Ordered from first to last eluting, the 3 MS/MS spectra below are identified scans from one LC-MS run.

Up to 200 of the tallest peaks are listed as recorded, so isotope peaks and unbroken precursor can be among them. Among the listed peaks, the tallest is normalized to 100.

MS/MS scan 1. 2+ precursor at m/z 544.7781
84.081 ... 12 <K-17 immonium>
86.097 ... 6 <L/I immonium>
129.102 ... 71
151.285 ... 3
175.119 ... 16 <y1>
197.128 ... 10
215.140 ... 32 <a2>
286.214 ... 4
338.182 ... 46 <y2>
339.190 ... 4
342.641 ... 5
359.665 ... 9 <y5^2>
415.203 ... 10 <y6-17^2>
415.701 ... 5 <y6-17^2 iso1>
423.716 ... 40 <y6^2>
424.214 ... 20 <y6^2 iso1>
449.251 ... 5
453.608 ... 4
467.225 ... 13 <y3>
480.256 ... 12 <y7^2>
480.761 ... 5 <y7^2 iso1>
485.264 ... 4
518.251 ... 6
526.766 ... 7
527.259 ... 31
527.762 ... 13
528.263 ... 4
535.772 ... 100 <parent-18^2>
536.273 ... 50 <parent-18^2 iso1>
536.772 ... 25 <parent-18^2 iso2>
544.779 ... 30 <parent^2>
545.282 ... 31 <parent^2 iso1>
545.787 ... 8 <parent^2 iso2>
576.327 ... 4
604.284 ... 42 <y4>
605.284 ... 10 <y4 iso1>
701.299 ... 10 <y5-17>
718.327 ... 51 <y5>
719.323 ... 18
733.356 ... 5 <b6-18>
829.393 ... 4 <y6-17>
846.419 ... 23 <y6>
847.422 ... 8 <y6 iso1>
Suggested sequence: EIKNHEYR (0.99)
Mass error: +0.5 ppm

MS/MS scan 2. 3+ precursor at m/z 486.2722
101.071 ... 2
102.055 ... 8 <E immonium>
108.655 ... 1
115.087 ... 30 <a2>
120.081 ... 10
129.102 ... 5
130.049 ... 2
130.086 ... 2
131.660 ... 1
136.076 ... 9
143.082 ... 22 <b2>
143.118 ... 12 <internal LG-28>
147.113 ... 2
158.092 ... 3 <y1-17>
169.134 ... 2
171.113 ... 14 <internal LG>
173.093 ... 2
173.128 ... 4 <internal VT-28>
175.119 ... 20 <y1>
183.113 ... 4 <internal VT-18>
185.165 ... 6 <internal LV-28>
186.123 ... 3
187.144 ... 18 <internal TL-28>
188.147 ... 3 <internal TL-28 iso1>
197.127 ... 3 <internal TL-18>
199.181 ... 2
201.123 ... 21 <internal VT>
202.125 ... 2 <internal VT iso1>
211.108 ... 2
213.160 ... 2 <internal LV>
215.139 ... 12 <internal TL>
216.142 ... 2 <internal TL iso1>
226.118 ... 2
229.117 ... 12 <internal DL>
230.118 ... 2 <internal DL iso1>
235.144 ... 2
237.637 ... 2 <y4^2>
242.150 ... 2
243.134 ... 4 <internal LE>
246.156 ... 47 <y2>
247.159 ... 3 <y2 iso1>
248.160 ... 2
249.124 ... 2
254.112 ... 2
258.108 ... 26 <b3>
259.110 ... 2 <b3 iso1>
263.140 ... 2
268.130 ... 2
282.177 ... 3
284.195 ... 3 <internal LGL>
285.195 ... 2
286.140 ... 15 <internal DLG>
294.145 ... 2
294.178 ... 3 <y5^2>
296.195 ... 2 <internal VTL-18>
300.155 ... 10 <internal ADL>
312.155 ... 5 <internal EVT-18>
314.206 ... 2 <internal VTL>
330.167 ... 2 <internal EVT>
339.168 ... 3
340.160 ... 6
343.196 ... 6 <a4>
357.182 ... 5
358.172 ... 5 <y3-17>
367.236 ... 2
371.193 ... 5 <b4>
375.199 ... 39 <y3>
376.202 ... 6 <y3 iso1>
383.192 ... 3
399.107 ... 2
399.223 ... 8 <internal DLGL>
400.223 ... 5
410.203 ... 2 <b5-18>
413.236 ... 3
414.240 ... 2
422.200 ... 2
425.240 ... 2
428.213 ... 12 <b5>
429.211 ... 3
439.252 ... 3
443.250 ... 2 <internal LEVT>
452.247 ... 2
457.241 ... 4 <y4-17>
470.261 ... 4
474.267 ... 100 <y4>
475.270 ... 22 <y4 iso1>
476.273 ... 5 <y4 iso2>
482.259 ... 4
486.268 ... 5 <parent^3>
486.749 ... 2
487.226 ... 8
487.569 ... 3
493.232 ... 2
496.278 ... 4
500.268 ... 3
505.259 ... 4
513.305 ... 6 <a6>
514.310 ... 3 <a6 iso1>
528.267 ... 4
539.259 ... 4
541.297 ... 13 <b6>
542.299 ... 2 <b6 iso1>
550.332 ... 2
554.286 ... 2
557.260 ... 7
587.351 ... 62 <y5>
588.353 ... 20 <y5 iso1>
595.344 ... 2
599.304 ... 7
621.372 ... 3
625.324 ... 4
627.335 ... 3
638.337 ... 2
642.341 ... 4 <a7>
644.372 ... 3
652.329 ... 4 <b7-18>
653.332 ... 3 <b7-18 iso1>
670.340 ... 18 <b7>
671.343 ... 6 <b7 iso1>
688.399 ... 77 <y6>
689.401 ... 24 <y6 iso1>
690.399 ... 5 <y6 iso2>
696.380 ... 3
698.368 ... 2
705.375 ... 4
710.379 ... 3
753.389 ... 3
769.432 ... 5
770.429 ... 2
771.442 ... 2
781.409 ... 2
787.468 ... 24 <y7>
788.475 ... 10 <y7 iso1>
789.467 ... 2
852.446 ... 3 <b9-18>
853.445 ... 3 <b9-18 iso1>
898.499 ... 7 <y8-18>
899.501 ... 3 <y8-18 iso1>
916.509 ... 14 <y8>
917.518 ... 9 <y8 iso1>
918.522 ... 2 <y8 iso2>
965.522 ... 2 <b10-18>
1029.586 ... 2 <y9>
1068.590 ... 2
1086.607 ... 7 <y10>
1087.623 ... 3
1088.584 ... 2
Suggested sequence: AADLGLEVTLVEAR (0.99)
Mass error: +1.0 ppm

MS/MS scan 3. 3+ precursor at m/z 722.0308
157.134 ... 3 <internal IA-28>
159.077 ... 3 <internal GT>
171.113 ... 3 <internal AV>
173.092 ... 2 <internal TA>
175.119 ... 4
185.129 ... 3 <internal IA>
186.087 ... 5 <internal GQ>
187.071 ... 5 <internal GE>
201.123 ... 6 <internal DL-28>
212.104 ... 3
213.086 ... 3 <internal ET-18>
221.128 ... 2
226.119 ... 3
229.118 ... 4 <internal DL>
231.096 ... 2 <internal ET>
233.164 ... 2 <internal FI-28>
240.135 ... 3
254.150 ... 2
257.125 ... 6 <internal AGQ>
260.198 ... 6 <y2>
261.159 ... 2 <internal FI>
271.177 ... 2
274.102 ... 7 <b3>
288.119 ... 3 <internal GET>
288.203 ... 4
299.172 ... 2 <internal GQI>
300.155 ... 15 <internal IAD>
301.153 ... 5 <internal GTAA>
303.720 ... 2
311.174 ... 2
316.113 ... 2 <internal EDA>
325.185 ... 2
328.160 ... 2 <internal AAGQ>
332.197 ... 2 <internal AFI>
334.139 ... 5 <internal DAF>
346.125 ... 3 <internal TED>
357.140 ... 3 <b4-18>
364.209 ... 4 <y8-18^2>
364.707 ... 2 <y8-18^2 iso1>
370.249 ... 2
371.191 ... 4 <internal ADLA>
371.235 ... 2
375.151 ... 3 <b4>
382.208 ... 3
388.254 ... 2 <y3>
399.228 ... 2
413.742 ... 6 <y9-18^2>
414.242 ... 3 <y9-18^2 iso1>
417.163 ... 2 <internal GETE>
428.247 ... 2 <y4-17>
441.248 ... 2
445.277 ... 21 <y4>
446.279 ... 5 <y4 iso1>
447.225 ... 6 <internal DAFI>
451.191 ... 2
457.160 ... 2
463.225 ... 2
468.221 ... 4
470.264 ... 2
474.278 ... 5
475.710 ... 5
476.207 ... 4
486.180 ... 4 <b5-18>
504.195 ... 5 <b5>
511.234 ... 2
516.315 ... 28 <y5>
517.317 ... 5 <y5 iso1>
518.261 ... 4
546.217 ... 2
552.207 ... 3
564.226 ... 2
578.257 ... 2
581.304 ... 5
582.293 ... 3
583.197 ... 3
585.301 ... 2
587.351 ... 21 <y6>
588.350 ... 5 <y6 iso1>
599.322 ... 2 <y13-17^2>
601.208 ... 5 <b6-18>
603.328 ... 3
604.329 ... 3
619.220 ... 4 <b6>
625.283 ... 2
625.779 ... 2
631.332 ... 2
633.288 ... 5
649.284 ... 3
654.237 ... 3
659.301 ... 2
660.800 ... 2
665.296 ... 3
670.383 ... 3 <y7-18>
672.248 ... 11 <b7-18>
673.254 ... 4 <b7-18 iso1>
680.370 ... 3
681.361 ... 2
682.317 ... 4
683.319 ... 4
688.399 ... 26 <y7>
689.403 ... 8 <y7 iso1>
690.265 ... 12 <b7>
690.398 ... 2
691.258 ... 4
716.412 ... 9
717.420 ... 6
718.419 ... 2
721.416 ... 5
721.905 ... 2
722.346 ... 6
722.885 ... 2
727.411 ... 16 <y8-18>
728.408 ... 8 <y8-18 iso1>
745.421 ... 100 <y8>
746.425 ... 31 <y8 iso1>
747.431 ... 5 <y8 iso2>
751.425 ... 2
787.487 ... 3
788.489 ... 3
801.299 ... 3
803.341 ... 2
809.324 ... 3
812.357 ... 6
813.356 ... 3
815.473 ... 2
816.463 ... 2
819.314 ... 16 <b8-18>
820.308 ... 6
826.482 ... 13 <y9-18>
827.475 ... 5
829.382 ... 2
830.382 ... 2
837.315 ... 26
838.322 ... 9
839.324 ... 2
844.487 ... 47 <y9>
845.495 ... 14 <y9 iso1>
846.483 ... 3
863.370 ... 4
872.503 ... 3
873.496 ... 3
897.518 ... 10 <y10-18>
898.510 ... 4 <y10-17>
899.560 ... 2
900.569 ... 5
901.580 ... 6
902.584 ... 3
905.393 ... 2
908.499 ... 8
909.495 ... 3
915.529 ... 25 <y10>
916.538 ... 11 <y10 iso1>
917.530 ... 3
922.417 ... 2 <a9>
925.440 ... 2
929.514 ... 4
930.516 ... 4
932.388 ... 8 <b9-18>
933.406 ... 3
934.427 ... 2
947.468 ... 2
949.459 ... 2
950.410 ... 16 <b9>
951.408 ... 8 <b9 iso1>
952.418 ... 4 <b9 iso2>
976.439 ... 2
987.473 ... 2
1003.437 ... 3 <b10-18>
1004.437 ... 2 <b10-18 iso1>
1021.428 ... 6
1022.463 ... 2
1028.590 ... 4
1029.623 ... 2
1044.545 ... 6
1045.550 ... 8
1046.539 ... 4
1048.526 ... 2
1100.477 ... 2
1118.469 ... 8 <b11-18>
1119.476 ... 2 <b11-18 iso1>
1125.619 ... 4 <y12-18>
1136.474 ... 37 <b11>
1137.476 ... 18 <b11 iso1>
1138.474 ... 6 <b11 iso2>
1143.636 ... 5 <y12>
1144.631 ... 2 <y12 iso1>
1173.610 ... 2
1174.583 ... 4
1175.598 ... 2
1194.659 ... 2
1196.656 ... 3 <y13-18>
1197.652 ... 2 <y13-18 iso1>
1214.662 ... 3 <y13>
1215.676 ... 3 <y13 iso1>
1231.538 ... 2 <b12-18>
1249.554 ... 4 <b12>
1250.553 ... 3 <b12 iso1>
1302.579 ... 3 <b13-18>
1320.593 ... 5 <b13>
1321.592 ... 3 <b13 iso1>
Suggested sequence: SGETEDAFIADLAVGTAAGQIK (0.99)
Mass error: +0.5 ppm

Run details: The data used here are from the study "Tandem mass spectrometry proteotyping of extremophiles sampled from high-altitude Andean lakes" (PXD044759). Experimental condition: organism: unclassified Chromatiaceae bacterium; strain: isolate SS13; material: cells. The sample was digested using trypsin. Analysis was carried out on Q Exactive HF.